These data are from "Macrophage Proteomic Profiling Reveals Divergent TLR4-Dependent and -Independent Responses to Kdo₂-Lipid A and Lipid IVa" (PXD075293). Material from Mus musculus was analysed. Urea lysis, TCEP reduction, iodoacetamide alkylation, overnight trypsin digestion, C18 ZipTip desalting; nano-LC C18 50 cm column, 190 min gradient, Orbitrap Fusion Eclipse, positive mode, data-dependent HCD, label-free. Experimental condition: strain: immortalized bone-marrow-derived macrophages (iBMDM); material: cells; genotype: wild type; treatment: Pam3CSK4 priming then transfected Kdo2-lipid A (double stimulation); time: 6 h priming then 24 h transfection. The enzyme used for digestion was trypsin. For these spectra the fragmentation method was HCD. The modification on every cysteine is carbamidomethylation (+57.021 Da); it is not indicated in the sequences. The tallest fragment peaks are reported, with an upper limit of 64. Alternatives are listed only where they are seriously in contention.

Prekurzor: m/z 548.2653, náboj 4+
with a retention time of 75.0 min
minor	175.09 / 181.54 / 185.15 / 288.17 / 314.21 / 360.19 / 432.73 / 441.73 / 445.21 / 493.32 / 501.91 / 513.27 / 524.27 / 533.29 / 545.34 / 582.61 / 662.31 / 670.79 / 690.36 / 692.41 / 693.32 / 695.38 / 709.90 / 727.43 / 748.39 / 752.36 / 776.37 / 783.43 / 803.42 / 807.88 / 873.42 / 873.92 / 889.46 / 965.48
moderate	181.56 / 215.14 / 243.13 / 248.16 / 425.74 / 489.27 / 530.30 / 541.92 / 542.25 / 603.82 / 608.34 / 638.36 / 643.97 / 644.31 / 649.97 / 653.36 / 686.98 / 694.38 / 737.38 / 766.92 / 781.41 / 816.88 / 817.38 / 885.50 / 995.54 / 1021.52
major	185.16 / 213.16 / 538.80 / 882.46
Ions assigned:
m/z 493.32: y4
m/z 608.34: y5
m/z 737.38: y6
m/z 425.74: y7 2+
m/z 965.48: y8
m/z 752.36: y13 2+
m/z 501.91: y13 3+
m/z 816.88: y14 2+
m/z 873.42: y15 2+
m/z 582.61: y15 3+
m/z 649.97: y16 3+
m/z 243.13: b2
m/z 445.21: b3
m/z 670.79: b11 2+
m/z 360.19: y6-H2O 2+
m/z 807.88: y14-H2O 2+
m/z 215.14: a2
m/z 817.38: y14 2+ M+1
m/z 873.92: y15 2+ M+1
Putative peptide: IEW[Oxidation]LESHQDADIEDFKAK - 0.90
Formula: C97H144N24O34
Theoretical neutral mass: 2189.0277 Da
Mass error: +2.0 ppm
Share of listed intensity explained: 20%
Bonds covered: 9 of 17
Residues whose order the peaks leave open: I1-E2, S6-A10, F15-K18